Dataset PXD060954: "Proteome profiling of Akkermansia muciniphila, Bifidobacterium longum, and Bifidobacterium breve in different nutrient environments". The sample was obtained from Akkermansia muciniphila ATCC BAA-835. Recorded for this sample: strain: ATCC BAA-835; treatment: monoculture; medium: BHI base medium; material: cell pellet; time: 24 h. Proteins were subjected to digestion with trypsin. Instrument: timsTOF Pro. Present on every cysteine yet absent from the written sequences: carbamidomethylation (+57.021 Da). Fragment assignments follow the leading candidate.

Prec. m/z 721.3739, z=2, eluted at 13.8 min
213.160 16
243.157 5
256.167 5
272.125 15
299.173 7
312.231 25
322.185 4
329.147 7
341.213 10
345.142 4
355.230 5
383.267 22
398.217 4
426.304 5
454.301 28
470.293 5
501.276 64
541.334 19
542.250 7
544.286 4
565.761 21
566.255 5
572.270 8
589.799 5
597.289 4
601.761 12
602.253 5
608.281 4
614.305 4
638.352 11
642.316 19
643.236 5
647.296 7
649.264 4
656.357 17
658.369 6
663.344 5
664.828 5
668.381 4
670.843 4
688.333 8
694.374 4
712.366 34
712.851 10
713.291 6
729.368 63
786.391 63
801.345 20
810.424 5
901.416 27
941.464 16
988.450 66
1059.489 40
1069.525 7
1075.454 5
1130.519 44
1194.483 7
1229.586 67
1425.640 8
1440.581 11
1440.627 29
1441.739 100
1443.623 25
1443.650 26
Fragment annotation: 213.16 (b2+) | 312.23 (b3+) | 345.14 (int(AASD)) | 383.27 (b4+) | 426.30 (a5+) | 454.30 (b5+) | 501.28 (y4+) | 541.33 (b6+) | 565.76 (y11++) | 614.31 (y5-H2O+) | 638.35 (b7-H2O+) | 656.36 (b7+) | 664.83 (y13++) | 712.37 (precursor-H2O++) | 712.85 (precursor-NH3++) | 729.37 (y6+) | 786.39 (y7+) | 810.42 (b9+) | 901.42 (y8+) | 941.46 (b10+) | 988.45 (y9+) | 1059.49 (y10+) | 1130.52 (y11+) | 1229.59 (y12+) | 1441.74 (precursor+)
Top candidate: LVVAASDGPMPQTR, high
Modified residues: none
Molecular formula: C61H104N18O20S
Error: -4.3 ppm
Share of listed intensity explained: 70%
Bond coverage: 10 of 13
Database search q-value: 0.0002
Observed mass: 1440.733 Da
Peptide ends: one end was not made by the enzyme
Order not shown by the fragments: P11-R14